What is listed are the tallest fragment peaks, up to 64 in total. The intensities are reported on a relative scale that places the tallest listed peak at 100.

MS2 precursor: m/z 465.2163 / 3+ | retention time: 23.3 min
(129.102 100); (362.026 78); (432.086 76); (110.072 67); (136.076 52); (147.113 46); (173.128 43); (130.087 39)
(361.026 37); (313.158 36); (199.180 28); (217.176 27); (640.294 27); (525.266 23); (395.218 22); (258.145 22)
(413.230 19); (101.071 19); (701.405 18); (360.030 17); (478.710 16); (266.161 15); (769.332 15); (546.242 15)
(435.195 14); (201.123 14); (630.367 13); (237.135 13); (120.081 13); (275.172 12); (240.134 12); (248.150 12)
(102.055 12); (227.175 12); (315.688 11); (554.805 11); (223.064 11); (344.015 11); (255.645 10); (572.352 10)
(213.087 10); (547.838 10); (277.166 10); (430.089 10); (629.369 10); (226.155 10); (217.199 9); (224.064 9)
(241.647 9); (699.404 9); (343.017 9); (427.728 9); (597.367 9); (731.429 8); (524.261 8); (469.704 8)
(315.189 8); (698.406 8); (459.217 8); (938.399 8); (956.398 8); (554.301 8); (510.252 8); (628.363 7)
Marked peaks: {"y1-H2O": 129.102, "H immonium": 110.072, "Y immonium": 136.076, "y1": 147.113, "y1-NH3": 130.087, "b5^2+": 313.158, "y5": 640.294, "y4": 525.266, "b3-H2O": 395.218, "y2-NH3": 258.145, "b3": 413.230, "Q immonium": 101.071, "b8^2+": 478.710, "b2": 266.161, "y6": 769.332, "b7^2+": 435.195, "F immonium": 120.081, "y2": 275.172, "b2-H2O": 248.150, "E immonium": 102.055, "b4^2+": 255.645, "b8-H2O^2+": 469.704, "precursor-H2O^3+": 459.217, "b8-H2O": 938.399}
Assignment: HKFPDEDSYQK (0.99)
Modified residues: none; Precursor mass error: -2.8 ppm; Explained intensity: 49%; Cleavages seen: 9 of 10; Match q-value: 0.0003; From protein: Phosphofurin acidic cluster sorting protein 1 (Pacs1, Q8K212); Location: 732-742; Species: Mus musculus; Residues whose order the peaks leave open: H1-K2

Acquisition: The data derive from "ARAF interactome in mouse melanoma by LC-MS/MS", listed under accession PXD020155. This sample is of Mus musculus origin. Experimental condition: strain: NRAS-mutated mouse melanoma cells; material: cultured melanoma cells; medium: HAM F-12 with 10% fetal bovine serum; extract: anti-ARAF immunoprecipitation, on-bead tryptic digest. Proteins were digested with trypsin. Instrument used: Q Exactive HF-X. Fragmentation used: HCD.